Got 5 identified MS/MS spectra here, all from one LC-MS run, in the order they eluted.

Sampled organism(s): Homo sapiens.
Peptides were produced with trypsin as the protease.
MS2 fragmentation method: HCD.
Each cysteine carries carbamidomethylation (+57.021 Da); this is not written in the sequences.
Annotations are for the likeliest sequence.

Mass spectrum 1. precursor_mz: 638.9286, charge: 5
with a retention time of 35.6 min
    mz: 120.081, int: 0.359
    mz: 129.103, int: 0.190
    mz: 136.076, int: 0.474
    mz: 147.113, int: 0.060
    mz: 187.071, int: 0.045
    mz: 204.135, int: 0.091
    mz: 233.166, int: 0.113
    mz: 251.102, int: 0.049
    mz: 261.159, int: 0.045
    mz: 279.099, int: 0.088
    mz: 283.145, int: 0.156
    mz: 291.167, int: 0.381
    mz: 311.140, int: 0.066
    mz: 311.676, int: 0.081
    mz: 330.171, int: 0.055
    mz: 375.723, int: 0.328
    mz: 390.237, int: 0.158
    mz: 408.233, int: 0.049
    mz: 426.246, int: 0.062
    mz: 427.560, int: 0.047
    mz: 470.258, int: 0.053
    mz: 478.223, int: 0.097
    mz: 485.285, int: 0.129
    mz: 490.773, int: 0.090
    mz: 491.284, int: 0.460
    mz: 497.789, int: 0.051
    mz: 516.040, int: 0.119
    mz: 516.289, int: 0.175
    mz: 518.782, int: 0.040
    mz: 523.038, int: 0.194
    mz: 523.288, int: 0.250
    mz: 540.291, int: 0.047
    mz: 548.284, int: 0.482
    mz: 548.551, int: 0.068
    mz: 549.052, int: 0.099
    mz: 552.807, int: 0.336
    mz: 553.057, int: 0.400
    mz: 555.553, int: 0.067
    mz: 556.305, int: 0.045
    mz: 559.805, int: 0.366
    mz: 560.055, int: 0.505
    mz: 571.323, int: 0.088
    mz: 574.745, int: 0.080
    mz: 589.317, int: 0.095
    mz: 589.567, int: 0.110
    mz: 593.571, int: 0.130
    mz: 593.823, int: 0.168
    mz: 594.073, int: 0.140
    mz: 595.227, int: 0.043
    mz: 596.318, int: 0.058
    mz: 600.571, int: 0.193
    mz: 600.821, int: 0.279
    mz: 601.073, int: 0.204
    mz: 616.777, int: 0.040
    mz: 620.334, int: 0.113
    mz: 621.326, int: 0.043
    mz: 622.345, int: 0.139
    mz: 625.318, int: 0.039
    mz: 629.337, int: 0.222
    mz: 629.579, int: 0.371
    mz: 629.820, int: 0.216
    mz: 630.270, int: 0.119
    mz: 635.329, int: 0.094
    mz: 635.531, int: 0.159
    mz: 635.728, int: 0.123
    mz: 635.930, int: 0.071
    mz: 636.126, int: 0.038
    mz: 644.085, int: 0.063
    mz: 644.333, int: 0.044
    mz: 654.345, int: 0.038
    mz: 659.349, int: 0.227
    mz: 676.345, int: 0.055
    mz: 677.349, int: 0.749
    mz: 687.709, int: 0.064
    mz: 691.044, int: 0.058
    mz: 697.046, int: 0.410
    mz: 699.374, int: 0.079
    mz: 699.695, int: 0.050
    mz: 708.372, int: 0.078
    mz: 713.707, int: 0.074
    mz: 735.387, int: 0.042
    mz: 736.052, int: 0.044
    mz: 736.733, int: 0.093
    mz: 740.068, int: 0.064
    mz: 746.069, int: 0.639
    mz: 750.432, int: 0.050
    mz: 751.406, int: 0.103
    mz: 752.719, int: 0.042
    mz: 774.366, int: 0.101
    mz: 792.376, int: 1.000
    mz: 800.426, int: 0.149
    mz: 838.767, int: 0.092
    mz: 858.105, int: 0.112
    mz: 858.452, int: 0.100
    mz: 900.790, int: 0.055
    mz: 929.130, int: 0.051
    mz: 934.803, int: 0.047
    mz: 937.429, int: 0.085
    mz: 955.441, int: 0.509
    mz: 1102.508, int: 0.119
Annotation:
147.113,y1 +K
204.135,y2 +G
291.167,y3 +S
390.237,y4 +V
491.284,y5 +T
620.334,y6 +E
677.349,y7 +G
792.376,y8 +D
955.441,y9 +Y
478.223,y9^2+
1102.508,y10 +F
485.285,b4
622.345,b5 +H
311.676,b5^2+
750.432,b6 +K
375.723,b6^2+
426.246,b7^2+ +T
490.773,b8^2+ +E
548.284,b9^2+ +D
427.560,b11^3+ +GK
470.258,b12^3+ +K
659.349,b16^3+
697.046,b17^3+ +L
746.069,b18^3+ +F
800.426,b19^3+ +Y
838.767,b20^3+ +D
900.790,b22^3+ +GE
129.103,y1-18
330.171,y7-18^2+
774.366,y8-18
937.429,y9-18
635.329,prec-18^5+
635.531,prec-17^5+
187.071,GE internal
233.166,FL-28 internal
251.102,YD-28 internal
261.159,FL internal
279.099,YD internal
283.145,YF-28 internal
311.140,YF internal
120.081,Imm-F
136.076,Imm-Y
635.728,prec-17^5+ isotope
635.930,prec-17^5+ 2nd isotope
636.126,prec-17^5+ 3rd isotope
Candidates, best first:
* KRAEHKTEDGKKEKYFLFYDGETVSGK (prob. 99%)

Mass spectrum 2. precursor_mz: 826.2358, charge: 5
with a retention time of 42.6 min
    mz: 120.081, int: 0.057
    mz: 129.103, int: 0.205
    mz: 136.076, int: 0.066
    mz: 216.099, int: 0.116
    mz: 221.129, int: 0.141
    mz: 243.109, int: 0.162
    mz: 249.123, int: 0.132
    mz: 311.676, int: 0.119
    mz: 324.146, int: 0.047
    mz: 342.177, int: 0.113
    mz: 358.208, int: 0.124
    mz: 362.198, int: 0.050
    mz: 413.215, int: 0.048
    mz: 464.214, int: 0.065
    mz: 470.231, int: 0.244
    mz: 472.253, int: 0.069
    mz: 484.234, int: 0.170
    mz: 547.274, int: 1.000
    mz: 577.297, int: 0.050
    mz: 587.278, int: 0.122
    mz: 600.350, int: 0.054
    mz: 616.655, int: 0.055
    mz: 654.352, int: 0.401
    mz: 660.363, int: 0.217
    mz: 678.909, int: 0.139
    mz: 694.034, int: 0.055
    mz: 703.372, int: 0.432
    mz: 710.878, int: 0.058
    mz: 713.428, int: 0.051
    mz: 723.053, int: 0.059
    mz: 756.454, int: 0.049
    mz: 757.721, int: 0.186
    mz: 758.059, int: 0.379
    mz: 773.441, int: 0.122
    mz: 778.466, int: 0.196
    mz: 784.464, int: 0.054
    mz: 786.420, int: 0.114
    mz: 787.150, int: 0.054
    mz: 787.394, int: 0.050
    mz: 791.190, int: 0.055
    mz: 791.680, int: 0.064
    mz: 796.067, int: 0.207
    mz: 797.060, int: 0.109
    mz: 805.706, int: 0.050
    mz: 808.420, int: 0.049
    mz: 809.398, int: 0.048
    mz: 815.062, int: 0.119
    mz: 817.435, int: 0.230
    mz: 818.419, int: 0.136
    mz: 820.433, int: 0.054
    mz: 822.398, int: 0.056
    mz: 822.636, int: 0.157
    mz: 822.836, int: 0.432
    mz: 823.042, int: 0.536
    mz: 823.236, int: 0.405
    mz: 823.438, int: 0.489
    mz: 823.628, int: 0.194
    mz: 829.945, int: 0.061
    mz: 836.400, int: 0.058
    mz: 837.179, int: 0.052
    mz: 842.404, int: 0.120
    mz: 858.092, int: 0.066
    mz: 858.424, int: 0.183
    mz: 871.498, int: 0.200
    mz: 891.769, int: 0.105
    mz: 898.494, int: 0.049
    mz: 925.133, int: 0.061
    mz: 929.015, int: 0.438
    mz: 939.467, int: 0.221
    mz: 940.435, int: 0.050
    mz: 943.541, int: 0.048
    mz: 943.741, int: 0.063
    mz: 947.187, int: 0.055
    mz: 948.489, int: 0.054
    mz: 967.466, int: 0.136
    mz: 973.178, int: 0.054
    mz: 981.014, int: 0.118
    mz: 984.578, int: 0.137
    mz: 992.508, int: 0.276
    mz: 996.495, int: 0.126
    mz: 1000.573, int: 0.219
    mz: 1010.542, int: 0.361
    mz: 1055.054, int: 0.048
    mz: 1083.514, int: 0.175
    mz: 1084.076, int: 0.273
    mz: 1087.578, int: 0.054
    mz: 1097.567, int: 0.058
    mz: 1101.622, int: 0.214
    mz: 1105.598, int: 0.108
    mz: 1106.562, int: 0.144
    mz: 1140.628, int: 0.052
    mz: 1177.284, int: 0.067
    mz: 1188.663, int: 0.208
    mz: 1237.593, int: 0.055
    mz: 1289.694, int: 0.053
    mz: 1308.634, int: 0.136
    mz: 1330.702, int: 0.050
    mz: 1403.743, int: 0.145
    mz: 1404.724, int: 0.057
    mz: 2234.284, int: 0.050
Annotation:
358.208,y3 +PNK
472.253,y4 +N
600.350,y5 +K
713.428,y6 +L
784.464,y7 +A
984.578,y9 +SL
778.466,y15^2+
871.498,y17^2+ +GE
929.015,y18^2+ +D
1010.542,y19^2+ +Y
1084.076,y20^2+ +F
723.053,y20^3+
1140.628,y21^2+ +L
311.676,b5^2+
362.198,b6^2+ +T
967.466,b8 +ED
484.234,b8^2+
616.655,b15^3+
981.014,b16^2+ +L
654.352,b16^3+
703.372,b17^3+ +F
757.721,b18^3+ +Y
796.067,b19^3+ +D
815.062,b20^3+ +G
858.092,b21^3+ +E
891.769,b22^3+ +T
1289.694,b34^3+
129.103,y1-18
939.467,a8
822.636,prec-18^5+
822.836,prec-17^5+
120.081,Imm-F
136.076,Imm-Y
758.059,b18^3+ isotope
823.042,prec-17^5+ isotope
823.236,prec-17^5+ 2nd isotope
823.438,prec-17^5+ 3rd isotope
858.424,b21^3+ isotope
Candidates, best first:
* RAEHKTEDGKKEKYFLFYDGETVSGKVSLALKNPNK (prob. 99%)

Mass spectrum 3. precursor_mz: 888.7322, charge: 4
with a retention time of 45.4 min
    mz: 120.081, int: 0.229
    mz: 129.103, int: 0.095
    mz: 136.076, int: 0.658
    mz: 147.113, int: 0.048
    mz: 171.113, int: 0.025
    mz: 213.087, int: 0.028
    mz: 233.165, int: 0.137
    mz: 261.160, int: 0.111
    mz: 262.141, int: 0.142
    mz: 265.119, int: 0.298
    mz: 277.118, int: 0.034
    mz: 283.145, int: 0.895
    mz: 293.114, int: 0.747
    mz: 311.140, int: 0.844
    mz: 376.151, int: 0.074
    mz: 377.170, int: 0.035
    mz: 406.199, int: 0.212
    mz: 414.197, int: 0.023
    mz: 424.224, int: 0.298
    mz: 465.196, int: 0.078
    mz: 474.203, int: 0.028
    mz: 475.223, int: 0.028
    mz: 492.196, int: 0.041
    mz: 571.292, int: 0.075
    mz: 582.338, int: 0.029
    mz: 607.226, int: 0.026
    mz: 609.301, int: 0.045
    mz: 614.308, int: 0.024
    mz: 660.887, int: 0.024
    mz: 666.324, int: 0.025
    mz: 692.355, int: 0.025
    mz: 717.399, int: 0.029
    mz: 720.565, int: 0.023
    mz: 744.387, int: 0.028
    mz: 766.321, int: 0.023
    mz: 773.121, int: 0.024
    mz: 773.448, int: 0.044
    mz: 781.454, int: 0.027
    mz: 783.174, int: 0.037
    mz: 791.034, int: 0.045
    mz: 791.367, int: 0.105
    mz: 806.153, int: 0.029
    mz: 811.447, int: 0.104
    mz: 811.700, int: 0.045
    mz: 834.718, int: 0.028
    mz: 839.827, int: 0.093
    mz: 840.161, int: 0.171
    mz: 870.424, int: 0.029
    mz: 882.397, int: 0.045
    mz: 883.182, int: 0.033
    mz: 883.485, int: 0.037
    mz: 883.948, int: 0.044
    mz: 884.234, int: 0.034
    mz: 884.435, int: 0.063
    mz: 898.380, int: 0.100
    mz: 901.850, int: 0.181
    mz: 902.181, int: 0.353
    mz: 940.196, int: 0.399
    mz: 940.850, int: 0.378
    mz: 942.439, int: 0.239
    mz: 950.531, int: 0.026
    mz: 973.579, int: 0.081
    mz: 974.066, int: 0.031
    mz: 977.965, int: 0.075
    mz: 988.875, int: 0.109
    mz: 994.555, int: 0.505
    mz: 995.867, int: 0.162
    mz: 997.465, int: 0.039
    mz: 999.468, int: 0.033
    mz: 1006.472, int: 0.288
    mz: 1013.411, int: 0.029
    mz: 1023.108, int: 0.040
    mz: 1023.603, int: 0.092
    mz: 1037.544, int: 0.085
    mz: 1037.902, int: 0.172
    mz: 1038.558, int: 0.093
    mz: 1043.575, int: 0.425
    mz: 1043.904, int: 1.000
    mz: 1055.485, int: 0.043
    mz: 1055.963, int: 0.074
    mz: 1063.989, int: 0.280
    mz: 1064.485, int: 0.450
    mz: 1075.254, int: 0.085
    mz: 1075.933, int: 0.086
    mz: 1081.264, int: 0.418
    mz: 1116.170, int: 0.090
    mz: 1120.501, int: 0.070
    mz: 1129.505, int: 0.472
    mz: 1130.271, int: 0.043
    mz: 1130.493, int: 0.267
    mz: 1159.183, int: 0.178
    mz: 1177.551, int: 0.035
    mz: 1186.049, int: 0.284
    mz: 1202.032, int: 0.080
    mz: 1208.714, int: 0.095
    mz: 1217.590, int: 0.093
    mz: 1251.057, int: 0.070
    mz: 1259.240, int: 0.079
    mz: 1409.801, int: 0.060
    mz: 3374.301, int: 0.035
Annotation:
147.113,y1 +K
582.338,y5
717.399,y12^2+
781.454,y13^2+ +K
973.579,y17^2+
1023.108,y18^2+ +V
1159.183,y21^2+ +SGK
773.121,y21^3+
1208.714,y22^2+ +V
806.153,y22^3+
1259.240,y23^2+ +T
839.827,y23^3+
901.850,y25^3+ +GE
1409.801,y26^2+ +D
940.196,y26^3+
994.555,y27^3+ +Y
1043.575,y28^3+ +F
1081.264,y29^3+ +L
311.140,b2 +YF
424.224,b3 +L
571.292,b4 +F
129.103,y1-18
283.145,a2
884.234,prec-18^4+
120.081,Imm-F
136.076,Imm-Y
840.161,y23^3+ isotope
902.181,y25^3+ isotope
1023.603,y18^2+ isotope
1043.904,y28^3+ isotope
Candidates, best first:
* YFLFYDGETVSGKVSLALKNPNKRLEHQGIK (prob. 99%)

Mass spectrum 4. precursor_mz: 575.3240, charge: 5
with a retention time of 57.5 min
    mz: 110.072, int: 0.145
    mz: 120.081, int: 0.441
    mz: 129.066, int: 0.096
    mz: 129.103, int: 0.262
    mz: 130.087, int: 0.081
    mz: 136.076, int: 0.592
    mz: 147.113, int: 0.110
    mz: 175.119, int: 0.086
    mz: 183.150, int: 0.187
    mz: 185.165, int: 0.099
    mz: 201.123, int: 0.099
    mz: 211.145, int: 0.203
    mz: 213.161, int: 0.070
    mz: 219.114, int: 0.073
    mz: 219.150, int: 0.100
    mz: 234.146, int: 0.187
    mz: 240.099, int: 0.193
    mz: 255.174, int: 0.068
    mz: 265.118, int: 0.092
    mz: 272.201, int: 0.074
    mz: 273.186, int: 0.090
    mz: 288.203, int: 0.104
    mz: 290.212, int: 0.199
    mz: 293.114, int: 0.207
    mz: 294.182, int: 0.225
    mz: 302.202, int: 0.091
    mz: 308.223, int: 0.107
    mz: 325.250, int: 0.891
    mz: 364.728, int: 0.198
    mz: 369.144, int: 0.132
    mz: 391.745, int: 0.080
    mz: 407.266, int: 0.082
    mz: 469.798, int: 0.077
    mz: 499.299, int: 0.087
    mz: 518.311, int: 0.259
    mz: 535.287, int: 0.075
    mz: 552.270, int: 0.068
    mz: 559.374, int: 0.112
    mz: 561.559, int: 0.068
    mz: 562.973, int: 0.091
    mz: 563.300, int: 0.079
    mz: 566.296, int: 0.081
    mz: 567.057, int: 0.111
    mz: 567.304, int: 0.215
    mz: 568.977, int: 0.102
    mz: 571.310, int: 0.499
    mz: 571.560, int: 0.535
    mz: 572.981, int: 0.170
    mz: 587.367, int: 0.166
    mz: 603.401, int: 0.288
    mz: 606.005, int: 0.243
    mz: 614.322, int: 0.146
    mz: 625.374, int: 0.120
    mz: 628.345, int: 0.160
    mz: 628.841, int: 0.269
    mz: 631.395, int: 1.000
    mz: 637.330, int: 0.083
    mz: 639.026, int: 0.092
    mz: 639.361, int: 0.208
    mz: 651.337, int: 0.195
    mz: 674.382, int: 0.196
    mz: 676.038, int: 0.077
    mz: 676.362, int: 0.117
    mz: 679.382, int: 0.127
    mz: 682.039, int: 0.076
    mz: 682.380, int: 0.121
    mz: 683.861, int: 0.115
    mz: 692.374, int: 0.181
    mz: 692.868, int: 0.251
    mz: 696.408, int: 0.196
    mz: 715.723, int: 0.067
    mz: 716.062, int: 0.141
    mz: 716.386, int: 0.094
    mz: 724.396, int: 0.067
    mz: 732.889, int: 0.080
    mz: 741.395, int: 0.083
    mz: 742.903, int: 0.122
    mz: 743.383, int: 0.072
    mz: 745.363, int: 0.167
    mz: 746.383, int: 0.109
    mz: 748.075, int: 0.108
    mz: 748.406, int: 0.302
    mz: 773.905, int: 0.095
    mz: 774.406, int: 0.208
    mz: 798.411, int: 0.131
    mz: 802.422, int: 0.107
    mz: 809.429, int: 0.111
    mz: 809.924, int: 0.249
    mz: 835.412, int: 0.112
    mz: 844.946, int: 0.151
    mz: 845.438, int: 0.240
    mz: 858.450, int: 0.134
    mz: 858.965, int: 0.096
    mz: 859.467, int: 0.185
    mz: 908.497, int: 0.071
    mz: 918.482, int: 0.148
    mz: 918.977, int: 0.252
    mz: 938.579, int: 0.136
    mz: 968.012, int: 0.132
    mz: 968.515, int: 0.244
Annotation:
147.113,y1 +K
234.146,y2 +S
628.345,y10^2+
692.374,y11^2+ +Q
773.905,y12^2+ +Y
809.429,y13^2+ +A
844.946,y14^2+ +A
918.482,y15^2+ +F
968.012,y16^2+ +V
715.723,y18^3+ +PL
748.075,y19^3+ +P
518.311,b4
631.395,b5 +L
364.728,b6^2+ +P
938.579,b8 +PL
469.798,b8^2+
129.103,y1-18
130.087,y1-17
683.861,y11-17^2+
603.401,a5
407.266,PPLV internal
625.374,PPLVFA internal
120.081,Imm-F
136.076,Imm-Y
716.062,y18^3+ isotope
918.977,y15^2+ isotope
968.515,y16^2+ isotope
Candidates, best first:
* IRFTLPPLVFAAYQLAFRYKENSK (prob. 99%)

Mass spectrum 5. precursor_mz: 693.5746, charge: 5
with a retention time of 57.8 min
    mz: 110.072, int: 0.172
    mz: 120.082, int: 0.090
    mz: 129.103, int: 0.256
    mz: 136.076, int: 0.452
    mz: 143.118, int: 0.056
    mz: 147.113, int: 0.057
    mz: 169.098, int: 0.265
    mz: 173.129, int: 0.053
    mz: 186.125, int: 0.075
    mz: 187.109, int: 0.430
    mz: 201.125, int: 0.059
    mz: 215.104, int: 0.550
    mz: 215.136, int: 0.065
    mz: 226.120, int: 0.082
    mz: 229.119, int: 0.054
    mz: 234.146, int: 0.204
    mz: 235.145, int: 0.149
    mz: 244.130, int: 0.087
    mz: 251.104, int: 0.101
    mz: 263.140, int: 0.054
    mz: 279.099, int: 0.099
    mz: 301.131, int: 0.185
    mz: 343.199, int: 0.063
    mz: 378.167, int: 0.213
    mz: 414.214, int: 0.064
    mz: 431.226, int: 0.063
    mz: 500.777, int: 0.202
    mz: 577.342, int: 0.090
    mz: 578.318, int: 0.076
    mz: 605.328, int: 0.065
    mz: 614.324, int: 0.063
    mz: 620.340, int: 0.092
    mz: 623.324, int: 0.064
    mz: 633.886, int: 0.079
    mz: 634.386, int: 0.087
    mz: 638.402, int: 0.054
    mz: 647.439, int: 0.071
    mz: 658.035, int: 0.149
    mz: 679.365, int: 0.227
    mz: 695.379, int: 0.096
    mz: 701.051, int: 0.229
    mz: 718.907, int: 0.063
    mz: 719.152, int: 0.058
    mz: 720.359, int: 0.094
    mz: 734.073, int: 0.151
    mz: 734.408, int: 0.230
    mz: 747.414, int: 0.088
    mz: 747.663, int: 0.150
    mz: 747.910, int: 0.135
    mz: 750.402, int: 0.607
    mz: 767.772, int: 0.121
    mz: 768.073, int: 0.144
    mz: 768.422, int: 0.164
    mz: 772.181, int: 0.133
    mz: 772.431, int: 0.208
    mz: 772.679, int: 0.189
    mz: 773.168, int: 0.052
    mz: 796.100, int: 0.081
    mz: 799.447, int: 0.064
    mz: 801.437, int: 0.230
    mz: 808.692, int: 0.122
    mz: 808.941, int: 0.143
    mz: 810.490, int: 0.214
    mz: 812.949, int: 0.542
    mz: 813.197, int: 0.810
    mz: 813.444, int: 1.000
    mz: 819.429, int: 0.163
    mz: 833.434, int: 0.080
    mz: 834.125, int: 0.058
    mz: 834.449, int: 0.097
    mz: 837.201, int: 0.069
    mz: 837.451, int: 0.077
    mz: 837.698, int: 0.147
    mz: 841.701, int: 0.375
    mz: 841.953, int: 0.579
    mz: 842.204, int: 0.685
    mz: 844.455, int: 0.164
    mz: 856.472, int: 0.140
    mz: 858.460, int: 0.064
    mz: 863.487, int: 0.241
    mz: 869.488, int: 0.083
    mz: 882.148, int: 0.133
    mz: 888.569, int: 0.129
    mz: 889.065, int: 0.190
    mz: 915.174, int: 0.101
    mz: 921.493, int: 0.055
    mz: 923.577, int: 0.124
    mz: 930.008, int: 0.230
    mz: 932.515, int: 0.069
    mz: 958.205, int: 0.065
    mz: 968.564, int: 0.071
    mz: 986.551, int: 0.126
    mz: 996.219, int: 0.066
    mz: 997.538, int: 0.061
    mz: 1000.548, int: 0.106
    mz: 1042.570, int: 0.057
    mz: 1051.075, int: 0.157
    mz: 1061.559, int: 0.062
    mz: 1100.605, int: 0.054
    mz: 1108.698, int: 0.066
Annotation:
147.113,y1 +K
234.146,y2 +S
578.318,y6
679.365,y7 +T
750.402,y8 +A
863.487,y9 +I
1000.548,y10 +H
500.777,y10^2+
799.447,y15^2+
856.472,y16^2+ +N
930.008,y17^2+ +F
620.340,y17^3+
986.551,y18^2+ +I
658.035,y18^3+
1051.075,y19^2+ +E
701.051,y19^3+
1100.605,y20^2+ +V
734.073,y20^3+
801.437,y22^3+ +TT
844.455,y23^3+ +E
882.148,y24^3+ +L
915.174,y25^3+ +V
996.219,y27^3+ +DK
215.104,b2 +VD
378.167,b3 +Y
720.359,b6 +VDK
819.429,b7 +V
932.515,b8 +L
1061.559,b9 +E
997.538,b17^2+
129.103,y1-18
921.493,y17-17^2+
623.324,b11-18^2+
187.109,a2
343.199,VDK internal
110.072,Imm-H
120.082,Imm-F
136.076,Imm-Y
734.408,y20^3+ isotope
Candidates, best first:
* VDYVDKVLETTVEIFNKLNLEHIATSSAVSK selected as M+1 (prob. 90%)
Another precursor seems to contribute: YHLKDVIVGKIYFLLVR (3+), giving b2 301.131, b3 414.214, y6 810.490, b7 869.488, y7 923.577, b8 968.564, y9 1108.698